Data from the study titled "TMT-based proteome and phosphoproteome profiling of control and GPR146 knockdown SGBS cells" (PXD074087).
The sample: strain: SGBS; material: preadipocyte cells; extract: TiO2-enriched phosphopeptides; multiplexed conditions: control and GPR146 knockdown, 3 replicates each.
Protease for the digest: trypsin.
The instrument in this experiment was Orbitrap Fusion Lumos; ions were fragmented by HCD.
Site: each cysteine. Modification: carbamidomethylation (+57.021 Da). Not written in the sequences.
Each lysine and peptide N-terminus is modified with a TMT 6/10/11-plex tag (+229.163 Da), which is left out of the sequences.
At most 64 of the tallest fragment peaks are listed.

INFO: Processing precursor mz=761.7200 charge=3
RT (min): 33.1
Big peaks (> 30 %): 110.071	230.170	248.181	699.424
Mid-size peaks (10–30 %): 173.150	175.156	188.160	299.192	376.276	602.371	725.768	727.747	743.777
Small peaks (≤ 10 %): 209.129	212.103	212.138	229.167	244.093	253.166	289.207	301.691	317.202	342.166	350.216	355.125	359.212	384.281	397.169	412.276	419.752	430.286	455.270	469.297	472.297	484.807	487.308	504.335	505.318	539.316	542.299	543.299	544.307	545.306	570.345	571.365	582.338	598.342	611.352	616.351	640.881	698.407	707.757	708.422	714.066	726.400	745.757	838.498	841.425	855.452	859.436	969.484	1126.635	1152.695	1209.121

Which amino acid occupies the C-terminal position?
Lysine (K)

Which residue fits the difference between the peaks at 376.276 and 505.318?
Subtraction gives 129.042, which matches the residue mass of glutamate (E) (129.043).

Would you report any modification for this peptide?
Yes. Present: oxidation on M8 and phosphorylation on T9.

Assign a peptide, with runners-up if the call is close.
SLGEQDQM[+15.9949]T[+79.9663]LRPPEK 0.90; or S[+79.9663]LGEQDQM[+15.9949]TLRPPEK 0.10
The doubt is over which residue is modified.

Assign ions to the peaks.
230.17 whole tag, 253.17 y2^2, 289.21 a1, 301.69 y3^2, 317.20 b1, 350.22 y4^2, 376.28 y1, 412.28 b2-H2O, 419.75 y5-NH3^2, 430.29 b2, 469.30 b3-H2O, 484.81 y6^2, 487.31 b3, 505.32 y2, 598.34 b4-H2O, 602.37 y3, 616.35 b4, 699.42 y4, 726.40 b5-H2O, 838.50 y5-NH3, 841.43 b6-H2O, 859.44 b6, 969.48 b7-H2O

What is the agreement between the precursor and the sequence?
Expected m/z 761.7201; deviation -0.1 ppm.

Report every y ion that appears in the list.
y1, y2, y3, y4 and y6.